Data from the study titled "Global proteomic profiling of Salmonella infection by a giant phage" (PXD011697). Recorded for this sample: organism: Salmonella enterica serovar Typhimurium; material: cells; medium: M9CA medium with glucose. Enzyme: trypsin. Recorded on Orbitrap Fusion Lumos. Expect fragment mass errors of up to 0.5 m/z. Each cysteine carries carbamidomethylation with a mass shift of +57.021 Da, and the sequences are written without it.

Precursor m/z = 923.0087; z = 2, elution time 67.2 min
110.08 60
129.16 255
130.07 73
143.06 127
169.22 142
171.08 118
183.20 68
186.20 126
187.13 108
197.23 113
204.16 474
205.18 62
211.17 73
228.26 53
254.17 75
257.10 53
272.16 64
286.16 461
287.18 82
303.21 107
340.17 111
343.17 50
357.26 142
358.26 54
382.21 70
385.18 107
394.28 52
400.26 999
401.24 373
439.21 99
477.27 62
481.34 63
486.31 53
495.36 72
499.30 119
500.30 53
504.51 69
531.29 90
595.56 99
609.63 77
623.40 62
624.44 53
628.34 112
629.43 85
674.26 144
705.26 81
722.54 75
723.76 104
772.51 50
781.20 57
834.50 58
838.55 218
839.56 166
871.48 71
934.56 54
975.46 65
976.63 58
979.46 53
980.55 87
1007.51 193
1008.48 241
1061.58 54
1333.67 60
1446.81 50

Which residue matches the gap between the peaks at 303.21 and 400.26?
Here the gap is 97.05, a match for proline (P) with its residue mass of 97.05.

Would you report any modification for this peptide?
No, there is none to report.

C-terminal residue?
K, that is, lysine.

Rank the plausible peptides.
GLDVKDLEHPIEVPVGK (prob. 0.99)

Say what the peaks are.
204.16,y2 +GK
303.21,y3 +V
400.26,y4 +P
499.30,y5 +V
838.55,y8 +PIE
975.46,y9 +H
171.08,b2 +GL
286.16,b3 +D
385.18,b4 +V
1007.51,b9
129.16,y1-H2O
186.20,y2-H2O
382.21,y4-H2O
481.34,y5-H2O
495.36,b5-H2O
143.06,a2
357.26,a4
979.46,a9
628.34,b6 or y6
110.08,imm. H
401.24,y4 isotope
500.30,y5 isotope

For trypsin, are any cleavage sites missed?
1 altogether: after K5.

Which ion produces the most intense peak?
The ion at m/z 400.26 is y4, corresponding to the last 4 residues (PVGK), charge 1+.

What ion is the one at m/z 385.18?
The ion observed at m/z 385.18 is b4. It represents the first 4 residues (GLDV), charge 1+.